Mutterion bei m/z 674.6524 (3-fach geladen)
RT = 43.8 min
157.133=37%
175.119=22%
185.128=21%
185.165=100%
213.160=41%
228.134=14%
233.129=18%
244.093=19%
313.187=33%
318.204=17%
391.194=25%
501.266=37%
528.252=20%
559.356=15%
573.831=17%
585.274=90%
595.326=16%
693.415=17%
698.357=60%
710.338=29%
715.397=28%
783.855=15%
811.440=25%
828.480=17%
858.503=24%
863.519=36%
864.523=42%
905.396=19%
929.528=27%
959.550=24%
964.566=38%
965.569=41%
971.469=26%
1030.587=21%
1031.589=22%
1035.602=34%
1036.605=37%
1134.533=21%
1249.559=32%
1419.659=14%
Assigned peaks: 185.165 a2, 585.274 y5, 698.357 y6, 213.160 b2, 1249.559 y10, 710.338 y12++, 971.469 y8, 391.194 y3, 811.440 y7, 175.119 y1, 1134.533 y9, 528.252 y4, 244.093 internal NE, 905.396 y15++, 783.855 y13++, 1419.659 y12, 228.134 internal LN
Sequence: VLNEM(ox)GIDYC(cam)IIGHSER
Match confidence: 0.99
Not ruled out: n/a
Chemical formula: C85H136N24O29S2; Mass error: +0.4 ppm; Matched intensity: 48%; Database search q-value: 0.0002; Neutral mass: 2020.935 Da; Stretches of unproven order: V1-L2, N3-E4, G6-I7, S15-E16

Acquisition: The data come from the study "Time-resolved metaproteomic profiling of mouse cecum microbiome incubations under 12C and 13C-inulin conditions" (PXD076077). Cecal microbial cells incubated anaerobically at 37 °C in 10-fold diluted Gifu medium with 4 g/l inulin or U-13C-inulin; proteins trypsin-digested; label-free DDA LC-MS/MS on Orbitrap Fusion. The peptides result from digestion with trypsin. Data were collected with HCD fragmentation on Orbitrap Fusion.